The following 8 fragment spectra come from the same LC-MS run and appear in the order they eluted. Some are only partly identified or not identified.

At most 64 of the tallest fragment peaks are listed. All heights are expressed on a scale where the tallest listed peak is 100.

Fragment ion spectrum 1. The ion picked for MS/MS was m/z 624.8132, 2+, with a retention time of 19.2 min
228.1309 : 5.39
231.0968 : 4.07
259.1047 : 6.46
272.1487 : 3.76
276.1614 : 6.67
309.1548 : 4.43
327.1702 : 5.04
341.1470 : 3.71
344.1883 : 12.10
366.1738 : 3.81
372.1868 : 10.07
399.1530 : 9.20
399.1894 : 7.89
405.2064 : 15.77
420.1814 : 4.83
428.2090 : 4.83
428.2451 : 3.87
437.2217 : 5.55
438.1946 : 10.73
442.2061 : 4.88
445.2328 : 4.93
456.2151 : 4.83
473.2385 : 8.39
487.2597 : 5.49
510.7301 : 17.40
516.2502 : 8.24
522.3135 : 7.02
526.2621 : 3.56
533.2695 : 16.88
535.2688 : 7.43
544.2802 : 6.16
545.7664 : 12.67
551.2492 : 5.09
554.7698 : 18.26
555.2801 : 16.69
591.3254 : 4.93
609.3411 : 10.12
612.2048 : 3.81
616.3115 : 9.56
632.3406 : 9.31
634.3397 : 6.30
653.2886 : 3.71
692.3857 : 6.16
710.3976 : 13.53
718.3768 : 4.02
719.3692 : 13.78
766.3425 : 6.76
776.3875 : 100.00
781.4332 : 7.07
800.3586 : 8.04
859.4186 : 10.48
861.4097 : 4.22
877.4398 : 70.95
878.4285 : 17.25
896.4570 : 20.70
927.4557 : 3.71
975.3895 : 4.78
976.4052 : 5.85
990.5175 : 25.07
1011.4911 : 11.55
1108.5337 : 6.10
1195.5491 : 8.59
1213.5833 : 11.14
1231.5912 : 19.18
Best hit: GSNLTGSVQTQ[Deamidated]R
Estimated probability: 0.98
Molecular formula: C49H85N17O21
Precursor error: +1.0 ppm
Share of listed intensity explained: 47%
Residues whose order the peaks leave open: G1-N3, T10-R12
Labelled peaks: 231.0968 [int. TQ[Deamidated]], 259.1047 [b3], 372.1868 [b4], 405.2064 [y3], 456.2151 [b5-NH3], 473.2385 [b5], 487.2597 [y9-NH3^2+], 516.2502 [y4-NH3], 533.2695 [y4], 544.2802 [y10-NH3^2+], 616.3115 [precursor-NH3^2+], 632.3406 [y5], 719.3692 [y6], 776.3875 [y7], 859.4186 [y8-H2O], 877.4398 [y8], 927.4557 [b10-H2O], 990.5175 [y9]

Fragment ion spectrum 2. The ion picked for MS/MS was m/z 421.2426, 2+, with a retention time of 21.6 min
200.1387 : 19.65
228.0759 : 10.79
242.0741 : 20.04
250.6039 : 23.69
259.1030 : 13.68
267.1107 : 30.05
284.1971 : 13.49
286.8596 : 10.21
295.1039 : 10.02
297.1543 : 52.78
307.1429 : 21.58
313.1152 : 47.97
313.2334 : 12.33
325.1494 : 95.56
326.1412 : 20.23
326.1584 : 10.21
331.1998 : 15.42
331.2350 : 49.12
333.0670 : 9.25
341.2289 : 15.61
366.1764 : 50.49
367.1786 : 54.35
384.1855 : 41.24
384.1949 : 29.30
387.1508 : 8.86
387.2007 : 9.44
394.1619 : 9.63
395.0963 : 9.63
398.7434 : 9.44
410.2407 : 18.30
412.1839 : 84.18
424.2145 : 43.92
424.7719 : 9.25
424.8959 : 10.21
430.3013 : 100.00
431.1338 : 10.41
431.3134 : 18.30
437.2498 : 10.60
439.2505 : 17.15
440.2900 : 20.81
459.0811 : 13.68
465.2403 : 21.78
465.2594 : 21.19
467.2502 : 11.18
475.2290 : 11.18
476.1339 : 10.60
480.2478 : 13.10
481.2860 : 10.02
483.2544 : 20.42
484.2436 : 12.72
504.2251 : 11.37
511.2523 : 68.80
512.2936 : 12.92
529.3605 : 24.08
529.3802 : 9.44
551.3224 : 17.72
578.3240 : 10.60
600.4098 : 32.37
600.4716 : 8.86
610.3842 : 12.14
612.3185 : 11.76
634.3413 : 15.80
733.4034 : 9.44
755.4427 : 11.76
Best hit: DS[Dehydrated]GAVVIAK
Estimated probability: 0.50
Close rivals: D[Dehydrated]SGAVVIAK - 0.35
Labelled peaks, taking the likeliest candidate: 200.1387 [y2-H2O], 284.1971 [int. VIA], 295.1039 [b4-H2O], 297.1543 [int. S[Dehydrated]GAV], 313.1152 [b4], 331.2350 [y3], 412.1839 [b5], 430.3013 [y4], 483.2544 [a6], 511.2523 [b6], 600.4098 [y6]

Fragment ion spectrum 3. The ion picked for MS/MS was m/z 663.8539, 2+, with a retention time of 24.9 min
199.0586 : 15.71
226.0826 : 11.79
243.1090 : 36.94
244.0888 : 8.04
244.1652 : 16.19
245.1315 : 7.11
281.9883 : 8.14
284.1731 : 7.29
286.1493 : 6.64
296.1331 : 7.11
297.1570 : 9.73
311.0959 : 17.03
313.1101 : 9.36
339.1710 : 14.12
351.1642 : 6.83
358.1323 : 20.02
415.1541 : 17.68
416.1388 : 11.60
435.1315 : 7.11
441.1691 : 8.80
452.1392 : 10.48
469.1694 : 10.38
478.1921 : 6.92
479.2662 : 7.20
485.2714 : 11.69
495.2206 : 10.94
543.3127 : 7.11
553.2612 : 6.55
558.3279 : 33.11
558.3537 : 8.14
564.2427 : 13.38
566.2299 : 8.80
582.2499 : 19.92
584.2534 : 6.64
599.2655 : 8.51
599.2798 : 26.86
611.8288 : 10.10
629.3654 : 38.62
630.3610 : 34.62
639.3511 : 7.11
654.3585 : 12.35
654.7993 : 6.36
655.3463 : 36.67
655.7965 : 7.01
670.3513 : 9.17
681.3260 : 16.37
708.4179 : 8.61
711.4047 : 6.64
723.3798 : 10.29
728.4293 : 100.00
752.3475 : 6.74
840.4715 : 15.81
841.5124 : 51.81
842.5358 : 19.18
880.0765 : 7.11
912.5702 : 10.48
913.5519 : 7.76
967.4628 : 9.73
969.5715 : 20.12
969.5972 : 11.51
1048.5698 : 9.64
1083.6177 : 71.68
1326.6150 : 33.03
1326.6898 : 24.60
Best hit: NQN[Deamidated]GAIVAQSVPK
Estimated probability: 0.75
Close rivals: NQ[Deamidated]NGAIVAQSVPK - 0.15; N[Deamidated]QNGAIVAQSVPK - 0.05
Labelled peaks, taking the likeliest candidate: 226.0826 [b2-NH3], 243.1090 [b2], 244.1652 [y2], 358.1323 [b3], 415.1541 [b4], 469.1694 [b5-NH3], 558.3279 [y5], 582.2499 [b6-NH3], 599.2798 [b6], 629.3654 [y6], 655.3463 [precursor-NH3^2+], 681.3260 [b7-NH3], 711.4047 [y7-NH3], 728.4293 [y7], 752.3475 [b8-NH3], 841.5124 [y8], 967.4628 [b10-NH3], 969.5715 [y10]

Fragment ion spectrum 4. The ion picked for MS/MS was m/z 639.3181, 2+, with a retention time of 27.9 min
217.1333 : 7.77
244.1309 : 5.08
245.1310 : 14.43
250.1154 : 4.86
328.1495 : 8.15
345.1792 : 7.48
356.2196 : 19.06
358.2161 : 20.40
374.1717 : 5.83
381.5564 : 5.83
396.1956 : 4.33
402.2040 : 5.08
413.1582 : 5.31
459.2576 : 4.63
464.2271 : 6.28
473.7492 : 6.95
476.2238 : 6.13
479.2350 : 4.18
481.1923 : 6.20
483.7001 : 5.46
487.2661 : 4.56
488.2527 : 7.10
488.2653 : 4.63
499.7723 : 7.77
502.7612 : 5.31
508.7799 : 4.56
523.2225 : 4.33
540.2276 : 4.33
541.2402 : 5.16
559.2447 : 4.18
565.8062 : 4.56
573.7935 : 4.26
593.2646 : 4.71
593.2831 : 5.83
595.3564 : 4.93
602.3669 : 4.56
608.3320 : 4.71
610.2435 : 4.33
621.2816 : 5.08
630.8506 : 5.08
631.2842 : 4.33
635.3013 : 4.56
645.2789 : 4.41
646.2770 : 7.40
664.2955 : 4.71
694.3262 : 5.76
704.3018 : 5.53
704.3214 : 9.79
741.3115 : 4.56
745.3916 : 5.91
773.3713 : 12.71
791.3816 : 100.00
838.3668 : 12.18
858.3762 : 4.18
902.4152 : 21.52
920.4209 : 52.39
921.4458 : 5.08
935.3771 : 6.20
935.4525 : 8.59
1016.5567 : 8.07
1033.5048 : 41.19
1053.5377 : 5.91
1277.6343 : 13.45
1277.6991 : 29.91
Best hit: MLIEPTETESK
Estimated probability: 0.99
Molecular formula: C54H92N12O21S
Precursor error: -0.3 ppm
Share of listed intensity explained: 55%
Residues whose order the peaks leave open: T8-K11
Labelled peaks: 217.1333 [a2], 245.1310 [b2], 328.1495 [int. EPT], 345.1792 [y3-H2O], 356.2196 [int. LIE], 358.2161 [b3], 396.1956 [y7^2+], 464.2271 [y4], 487.2661 [b4], 573.7935 [y10^2+], 593.2831 [y5], 694.3262 [y6], 773.3713 [y7-H2O], 791.3816 [y7], 902.4152 [y8-H2O], 920.4209 [y8], 1033.5048 [y9], 1277.6343 [precursor]

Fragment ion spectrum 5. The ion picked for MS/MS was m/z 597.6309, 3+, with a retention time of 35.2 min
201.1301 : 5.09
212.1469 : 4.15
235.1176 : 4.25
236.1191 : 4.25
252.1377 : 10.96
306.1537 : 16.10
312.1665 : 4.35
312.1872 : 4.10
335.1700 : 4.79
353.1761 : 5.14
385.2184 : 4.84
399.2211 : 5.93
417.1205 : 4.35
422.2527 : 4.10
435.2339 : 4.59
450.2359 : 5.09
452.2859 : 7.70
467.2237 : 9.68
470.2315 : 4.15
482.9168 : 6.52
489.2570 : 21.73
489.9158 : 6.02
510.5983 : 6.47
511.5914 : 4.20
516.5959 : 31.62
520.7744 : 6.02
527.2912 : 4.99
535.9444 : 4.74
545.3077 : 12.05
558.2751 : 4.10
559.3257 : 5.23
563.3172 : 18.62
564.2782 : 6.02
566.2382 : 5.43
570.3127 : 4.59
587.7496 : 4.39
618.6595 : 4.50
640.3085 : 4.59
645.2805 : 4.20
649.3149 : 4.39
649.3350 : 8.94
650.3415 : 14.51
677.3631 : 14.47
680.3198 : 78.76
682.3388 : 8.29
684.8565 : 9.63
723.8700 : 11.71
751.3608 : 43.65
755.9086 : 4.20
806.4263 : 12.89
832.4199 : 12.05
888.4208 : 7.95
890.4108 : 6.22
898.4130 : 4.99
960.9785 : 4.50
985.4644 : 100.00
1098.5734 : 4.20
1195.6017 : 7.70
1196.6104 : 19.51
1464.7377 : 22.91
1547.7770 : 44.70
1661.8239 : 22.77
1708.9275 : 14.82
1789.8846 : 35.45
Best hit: GWTPAT[Dehydrated]PIPHAPNYMR
Estimated probability: 0.75
Close rivals: GWT[Dehydrated]PATPIPHAPNYMR - 0.10
Labelled peaks, taking the likeliest candidate: 235.1176 [y3^2+], 306.1537 [y2], 482.9168 [y13^3+], 516.5959 [y14^3+], 520.7744 [b10^2+], 559.3257 [int. PAT[Dehydrated]PIP], 566.2382 [y4-NH3], 680.3198 [y5], 723.8700 [y13^2+], 751.3608 [y6], 806.4263 [b8], 888.4208 [y7], 985.4644 [y8], 1195.6017 [y10], 1547.7770 [y14]

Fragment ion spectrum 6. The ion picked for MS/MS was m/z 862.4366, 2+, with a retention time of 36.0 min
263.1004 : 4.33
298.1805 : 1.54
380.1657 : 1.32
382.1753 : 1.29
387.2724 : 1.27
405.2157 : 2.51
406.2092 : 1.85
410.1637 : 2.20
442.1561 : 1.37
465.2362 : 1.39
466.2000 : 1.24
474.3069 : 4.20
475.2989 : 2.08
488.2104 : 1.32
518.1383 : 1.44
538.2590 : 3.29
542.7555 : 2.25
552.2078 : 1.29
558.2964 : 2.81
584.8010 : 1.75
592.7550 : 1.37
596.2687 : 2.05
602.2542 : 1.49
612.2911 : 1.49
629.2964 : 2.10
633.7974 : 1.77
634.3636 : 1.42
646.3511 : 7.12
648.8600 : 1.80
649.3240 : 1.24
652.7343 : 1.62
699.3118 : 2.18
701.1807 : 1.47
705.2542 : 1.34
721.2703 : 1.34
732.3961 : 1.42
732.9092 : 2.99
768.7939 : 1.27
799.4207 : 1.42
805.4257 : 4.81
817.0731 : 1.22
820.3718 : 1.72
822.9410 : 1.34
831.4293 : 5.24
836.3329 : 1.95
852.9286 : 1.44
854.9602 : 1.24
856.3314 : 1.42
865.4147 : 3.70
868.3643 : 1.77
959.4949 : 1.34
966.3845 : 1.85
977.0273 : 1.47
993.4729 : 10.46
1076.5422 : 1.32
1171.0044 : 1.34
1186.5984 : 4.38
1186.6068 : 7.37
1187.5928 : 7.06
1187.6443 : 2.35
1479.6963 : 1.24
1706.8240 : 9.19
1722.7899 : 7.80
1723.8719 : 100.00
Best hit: DFFKPTVQDGN[Deamidated]SVLR
Estimated probability: 0.45
Labelled peaks: 263.1004 [b2], 382.1753 [a3], 387.2724 [y3], 410.1637 [b3], 474.3069 [y4], 538.2590 [b4], 584.8010 [y11-H2O^2+], 646.3511 [y6], 648.8600 [y12-H2O^2+], 1186.6068 [y11], 1723.8719 [precursor]

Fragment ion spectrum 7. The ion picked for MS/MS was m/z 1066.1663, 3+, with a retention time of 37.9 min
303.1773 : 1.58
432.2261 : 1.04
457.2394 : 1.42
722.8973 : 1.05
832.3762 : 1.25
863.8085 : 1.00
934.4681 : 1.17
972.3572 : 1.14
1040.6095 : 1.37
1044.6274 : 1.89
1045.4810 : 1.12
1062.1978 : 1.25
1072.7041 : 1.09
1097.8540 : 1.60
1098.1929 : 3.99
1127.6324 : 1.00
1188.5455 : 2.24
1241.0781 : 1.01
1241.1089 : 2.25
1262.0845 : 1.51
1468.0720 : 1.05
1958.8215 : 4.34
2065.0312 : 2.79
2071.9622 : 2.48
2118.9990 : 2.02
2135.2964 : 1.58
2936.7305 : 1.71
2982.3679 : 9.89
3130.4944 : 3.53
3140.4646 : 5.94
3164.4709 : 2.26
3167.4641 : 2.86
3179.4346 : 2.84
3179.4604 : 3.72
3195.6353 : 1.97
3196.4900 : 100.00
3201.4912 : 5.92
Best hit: TLQNC[Carbamidomethyl]VTAEN[Deamidated]PDRYPESITADEFLQQR
Estimated probability: 0.20
Close rivals: TLQNC[Carbamidomethyl]VTAENPDRYPESITADEFLQ[Deamidated]QR - 0.15
Labelled peaks, taking the likeliest candidate: 303.1773 [y2], 457.2394 [b4], 832.3762 [b14^2+], 1045.4810 [b18^2+], 1241.0781 [y21^2+], 2065.0312 [y17], 2071.9622 [b18-H2O], 2982.3679 [y25], 3196.4900 [precursor]

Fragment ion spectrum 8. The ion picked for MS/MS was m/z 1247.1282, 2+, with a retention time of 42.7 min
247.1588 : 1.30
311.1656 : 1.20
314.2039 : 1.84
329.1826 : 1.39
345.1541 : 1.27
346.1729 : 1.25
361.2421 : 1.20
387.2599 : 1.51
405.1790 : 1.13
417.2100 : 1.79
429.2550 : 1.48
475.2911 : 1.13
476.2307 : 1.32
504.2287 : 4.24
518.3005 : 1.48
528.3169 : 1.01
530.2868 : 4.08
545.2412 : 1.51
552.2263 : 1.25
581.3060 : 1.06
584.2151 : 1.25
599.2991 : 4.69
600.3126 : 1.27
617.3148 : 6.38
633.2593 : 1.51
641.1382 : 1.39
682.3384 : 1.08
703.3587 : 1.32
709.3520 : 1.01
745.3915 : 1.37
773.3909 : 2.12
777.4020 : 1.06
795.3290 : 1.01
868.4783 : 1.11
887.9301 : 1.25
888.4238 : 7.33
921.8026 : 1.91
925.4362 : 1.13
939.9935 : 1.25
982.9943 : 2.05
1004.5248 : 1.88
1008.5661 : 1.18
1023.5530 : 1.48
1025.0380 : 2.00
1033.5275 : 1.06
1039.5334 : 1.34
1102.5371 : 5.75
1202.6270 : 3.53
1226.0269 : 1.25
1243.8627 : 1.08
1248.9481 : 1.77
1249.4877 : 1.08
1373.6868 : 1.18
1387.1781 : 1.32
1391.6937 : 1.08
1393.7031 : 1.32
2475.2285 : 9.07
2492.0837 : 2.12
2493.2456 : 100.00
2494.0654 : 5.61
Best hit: TDSLLSPYTSNIVTLDANN[Deamidated]NIAR
Estimated probability: 0.20
Close rivals: TDSLLSPYTSNIVTLDAN[Deamidated]NNIAR - 0.20; TDSLLSPYTSNIVTLDANNN[Deamidated]IAR - 0.15
Labelled peaks, taking the likeliest candidate: 530.2868 [b5], 599.2991 [b6-H2O], 617.3148 [b6], 773.3909 [y7], 888.4238 [y8], 1102.5371 [y10], 1373.6868 [b13-H2O], 1391.6937 [b13], 2493.2456 [precursor]

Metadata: The sample comes from Caulobacter vibrioides NA1000. Recorded for this sample: strain: NA1000; material: whole cells. Enzyme: trypsin. Mass spectrometer: timsTOF Pro.